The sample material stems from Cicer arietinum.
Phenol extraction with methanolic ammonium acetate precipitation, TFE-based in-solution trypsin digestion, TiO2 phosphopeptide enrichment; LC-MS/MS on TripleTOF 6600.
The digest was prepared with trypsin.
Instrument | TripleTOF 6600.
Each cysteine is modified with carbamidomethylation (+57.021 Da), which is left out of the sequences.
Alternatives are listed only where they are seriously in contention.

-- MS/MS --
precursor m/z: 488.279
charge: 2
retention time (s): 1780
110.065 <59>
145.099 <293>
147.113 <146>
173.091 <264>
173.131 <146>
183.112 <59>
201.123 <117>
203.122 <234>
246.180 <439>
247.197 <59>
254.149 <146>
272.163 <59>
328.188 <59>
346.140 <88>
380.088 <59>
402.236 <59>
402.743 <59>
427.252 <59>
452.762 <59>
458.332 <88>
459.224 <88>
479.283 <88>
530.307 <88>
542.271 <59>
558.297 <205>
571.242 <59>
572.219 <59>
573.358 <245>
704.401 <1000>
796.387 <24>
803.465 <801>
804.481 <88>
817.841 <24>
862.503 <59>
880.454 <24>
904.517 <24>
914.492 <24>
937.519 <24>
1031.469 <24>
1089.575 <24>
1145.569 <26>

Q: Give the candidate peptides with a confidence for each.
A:
#1 ATVMDLVVK - 0.99

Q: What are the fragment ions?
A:
147.11 y1
246.18 y2
458.33 y4
573.36 y5
704.40 y6
803.47 y7
402.24 y7^2
904.52 y8
452.76 y8^2
173.09 b2
272.16 b3
254.15 b3-H2O
145.10 a2
183.11 int(TV-H2O)
201.12 int(TV)
328.19 int(DLV)
346.14 int(VMD)
427.25 int(DLVV)
459.22 int(VMDL)

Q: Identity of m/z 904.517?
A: m/z 904.517: y8, the last 8 residues (TVMDLVVK), charge 1+.

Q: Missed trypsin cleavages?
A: None present.

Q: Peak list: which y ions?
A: y1, y2, y4, y5, y6, y7 and y8.

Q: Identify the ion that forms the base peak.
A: The peak at m/z 704.401 belongs to y6, i.e. the last 6 residues (MDLVVK), charge 1+.